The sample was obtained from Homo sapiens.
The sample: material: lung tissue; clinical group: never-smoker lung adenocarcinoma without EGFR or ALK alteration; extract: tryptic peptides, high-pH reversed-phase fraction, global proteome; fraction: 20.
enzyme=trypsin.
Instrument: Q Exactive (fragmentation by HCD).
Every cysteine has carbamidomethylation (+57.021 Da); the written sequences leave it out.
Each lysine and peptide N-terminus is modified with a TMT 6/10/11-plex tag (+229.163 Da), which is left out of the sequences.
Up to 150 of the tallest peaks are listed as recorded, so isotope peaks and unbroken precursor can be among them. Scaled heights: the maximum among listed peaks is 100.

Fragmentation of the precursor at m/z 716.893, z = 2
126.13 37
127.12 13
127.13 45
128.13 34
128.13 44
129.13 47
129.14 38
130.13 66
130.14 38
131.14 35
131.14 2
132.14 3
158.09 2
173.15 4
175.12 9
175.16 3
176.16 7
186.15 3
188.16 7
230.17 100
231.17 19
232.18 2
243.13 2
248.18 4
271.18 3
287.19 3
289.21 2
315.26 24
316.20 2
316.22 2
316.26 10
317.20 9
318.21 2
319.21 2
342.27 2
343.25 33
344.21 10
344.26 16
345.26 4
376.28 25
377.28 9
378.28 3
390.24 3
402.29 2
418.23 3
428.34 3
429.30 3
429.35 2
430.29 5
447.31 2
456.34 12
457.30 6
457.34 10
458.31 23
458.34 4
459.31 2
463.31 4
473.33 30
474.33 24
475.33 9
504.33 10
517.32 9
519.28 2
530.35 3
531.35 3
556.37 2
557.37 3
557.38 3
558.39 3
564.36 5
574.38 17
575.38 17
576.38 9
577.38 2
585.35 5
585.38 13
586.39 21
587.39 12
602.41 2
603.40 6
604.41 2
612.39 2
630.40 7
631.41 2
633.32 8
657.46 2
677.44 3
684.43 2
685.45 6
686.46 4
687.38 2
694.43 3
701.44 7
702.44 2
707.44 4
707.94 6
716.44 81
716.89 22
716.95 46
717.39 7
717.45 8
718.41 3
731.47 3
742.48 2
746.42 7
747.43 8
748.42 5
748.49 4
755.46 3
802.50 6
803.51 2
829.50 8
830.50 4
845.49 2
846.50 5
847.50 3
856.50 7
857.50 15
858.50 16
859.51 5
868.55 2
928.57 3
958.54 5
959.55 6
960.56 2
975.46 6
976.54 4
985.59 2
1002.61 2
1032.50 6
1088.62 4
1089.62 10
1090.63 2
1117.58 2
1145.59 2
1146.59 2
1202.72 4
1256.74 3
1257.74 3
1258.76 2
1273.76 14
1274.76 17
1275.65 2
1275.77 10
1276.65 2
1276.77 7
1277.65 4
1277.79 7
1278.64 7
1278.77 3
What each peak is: 126.13 = reporter ion, 127.12 = reporter ion, 127.13 = reporter ion, 128.13 = reporter ion, 128.13 = reporter ion, 129.13 = reporter ion, 129.14 = reporter ion, 130.13 = reporter ion, 130.14 = reporter ion, 131.14 = reporter ion, 131.14 = reporter ion, 132.14 = reporter ion isotope, 158.09 = y1-NH3+, 175.12 = y1+, 230.17 = tag ion, 231.17 = tag ion isotope, 232.18 = tag ion 2nd isotope, 271.18 = y2-NH3+, 287.19 = b1+, 390.24 = a2+, 418.23 = b2+, 458.31 = y4+, 459.31 = y4+ isotope, 519.28 = b3+, 633.32 = b4+, 687.38 = y6+, 716.89 = precursor++, 717.39 = precursor++ isotope, 718.41 = a5+, 746.42 = b5+, 975.46 = b7+, 1032.50 = b8+, 1117.58 = a9+, 1145.59 = b9+, 1146.59 = b9+ isotope
Leading candidate: GMTNINDGLLR
P(correct): 0.90
Close rivals: none
Modified residues: only the fixed ones
Elemental formula: C57[13C]4H106N17[15N]O19S
Calculated mass: 1431.7707 Da
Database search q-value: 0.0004
Taxon: Homo sapiens
Observed mass: 1431.771 Da
Looks chimeric with: IIEVGDTPK/2 at m/z 715.44, with 376.28 = y1+, 456.34 = b2+, 473.33 = y2+, 574.38 = y3+, 585.38 = b3+, 845.49 = y6+, 856.50 = b6+